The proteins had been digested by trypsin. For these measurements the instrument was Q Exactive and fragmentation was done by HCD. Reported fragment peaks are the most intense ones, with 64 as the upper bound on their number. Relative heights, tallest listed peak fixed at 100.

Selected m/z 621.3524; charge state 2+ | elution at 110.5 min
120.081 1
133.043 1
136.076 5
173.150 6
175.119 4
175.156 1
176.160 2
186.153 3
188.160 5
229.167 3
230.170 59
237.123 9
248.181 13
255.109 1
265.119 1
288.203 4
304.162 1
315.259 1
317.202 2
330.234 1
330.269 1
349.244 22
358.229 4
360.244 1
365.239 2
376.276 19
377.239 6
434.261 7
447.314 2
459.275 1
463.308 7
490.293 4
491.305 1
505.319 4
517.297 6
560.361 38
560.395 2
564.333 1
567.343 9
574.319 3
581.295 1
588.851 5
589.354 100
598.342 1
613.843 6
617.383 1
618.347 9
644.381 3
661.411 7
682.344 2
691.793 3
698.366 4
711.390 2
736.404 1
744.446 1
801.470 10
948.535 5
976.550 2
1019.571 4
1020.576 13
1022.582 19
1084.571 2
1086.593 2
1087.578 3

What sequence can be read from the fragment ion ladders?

For the precursor at m/z 621.3524 in charge state 2+, the neutral mass is 1240.690 Da.

For the y series, read from the C-terminus and start from water plus a proton (19.018):
y1 376.276: +357.258 = K(+229.16)
y2 463.308: +87.032 = S
y3 560.361: +97.053 = P
y4 661.411: +101.050 = T
Remainder from the last y ion to MH+: 580.29 = a gap of unknown composition

The b ions, taken from the N-terminus, build up from a proton (1.007):
b1 377.239: +376.232 = F with the terminal +229.16
b2 434.261: +57.022 = G
b3 581.295: +147.034 = M(+15.99)
b4 682.344: +101.049 = T
Final b -> MH+ less water: 541.34 = a gap of unknown composition

Spectrum assigned to [TMT6plex]-FGM[Oxidation]TPSK[TMT6plex] (calc. 1240.689 Da).

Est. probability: 99%
Fragment matches: prec-64^2 at 589.354; intact tag at 230.170; y3 at 560.361; a1 at 349.244; y1 at 376.276; y6-64 at 801.470; b4-64 at 618.347; y4 at 661.411; b2 at 434.261; y2 at 463.308; b1 at 377.239; b3-64 at 517.297; y4-17 at 644.381; b4 at 682.344; immonium F at 120.081; y5-64 at 744.446; b3 at 581.295